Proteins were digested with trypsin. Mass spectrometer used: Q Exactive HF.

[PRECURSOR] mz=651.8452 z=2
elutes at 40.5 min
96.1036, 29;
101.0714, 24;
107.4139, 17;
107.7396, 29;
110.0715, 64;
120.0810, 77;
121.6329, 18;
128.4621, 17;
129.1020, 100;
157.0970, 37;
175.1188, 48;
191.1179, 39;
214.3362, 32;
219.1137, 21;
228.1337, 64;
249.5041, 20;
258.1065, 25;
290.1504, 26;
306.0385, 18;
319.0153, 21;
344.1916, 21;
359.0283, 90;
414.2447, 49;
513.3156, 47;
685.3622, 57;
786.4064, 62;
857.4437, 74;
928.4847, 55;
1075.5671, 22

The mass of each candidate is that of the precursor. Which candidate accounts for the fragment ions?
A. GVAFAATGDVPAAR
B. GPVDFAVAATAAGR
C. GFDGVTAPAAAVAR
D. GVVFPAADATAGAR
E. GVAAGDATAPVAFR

Answer: A, GVAFAATGDVPAAR.

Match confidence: very high
What each peak is:
120.0810 imm. F
129.1020 a2
157.0970 b2
175.1188 y1
191.1179 int. AF-CO
219.1137 int. AF
228.1337 b3
290.1504 int. AFA
414.2447 y4
513.3156 y5
685.3622 y7
786.4064 y8
857.4437 y9
928.4847 y10